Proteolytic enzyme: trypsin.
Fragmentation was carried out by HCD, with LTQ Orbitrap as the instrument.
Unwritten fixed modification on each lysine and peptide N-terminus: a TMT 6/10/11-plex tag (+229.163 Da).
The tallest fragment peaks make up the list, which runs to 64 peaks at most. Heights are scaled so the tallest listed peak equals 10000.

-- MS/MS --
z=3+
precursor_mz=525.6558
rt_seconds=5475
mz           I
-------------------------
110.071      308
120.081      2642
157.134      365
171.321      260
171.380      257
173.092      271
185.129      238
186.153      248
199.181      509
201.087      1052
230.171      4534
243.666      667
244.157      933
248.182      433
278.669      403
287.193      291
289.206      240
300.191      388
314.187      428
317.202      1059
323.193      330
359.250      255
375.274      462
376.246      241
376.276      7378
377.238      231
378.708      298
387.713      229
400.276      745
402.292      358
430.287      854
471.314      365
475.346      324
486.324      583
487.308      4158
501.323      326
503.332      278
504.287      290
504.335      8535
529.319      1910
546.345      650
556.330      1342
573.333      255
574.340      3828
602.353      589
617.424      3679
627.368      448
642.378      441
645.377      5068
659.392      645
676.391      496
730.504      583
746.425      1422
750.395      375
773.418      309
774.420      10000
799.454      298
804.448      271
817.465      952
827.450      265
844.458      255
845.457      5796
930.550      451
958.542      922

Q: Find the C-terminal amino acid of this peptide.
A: Lysine, K.

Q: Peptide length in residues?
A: It has 11 residues.

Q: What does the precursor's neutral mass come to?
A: Mass (neutral) 1573.946 Da, computed as (m/z − 1.00728) × 3.

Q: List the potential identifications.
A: SLGSAEALLQK, probability 0.99

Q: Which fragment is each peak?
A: 774.420 is b6, 504.335 is y2, 376.276 is y1, 845.457 is b7, 645.377 is b5, 230.171 is whole tag, 487.308 is b3, 574.340 is b4, 617.424 is y3, 746.425 is a6, 556.330 is b4-H2O, 317.202 is b1, 201.087 is int AE, 817.465 is a7, 244.157 is y2-NH3^2, 958.542 is b8, 430.287 is b2, 546.345 is a4, 730.504 is y4, 486.324 is y2-H2O, 930.550 is a8, 627.368 is b5-H2O, 157.134 is int AL-CO, 402.292 is a2, 173.092 is int AE-CO, 827.450 is b7-H2O, 359.250 is y1-NH3, 289.206 is a1, 185.129 is int AL

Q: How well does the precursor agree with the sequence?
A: Error in ppm: +0.7 (calculated m/z 525.6554).

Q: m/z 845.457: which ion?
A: It is b7 at m/z 845.457: the first 7 residues (SLGSAEA), charge 1+.

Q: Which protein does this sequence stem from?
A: Spectrin alpha chain, erythrocytic 1 (SPTA1, P02549), residues 507 to 517.

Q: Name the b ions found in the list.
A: b1, b2, b3, b4, b5, b6, b7 and b8.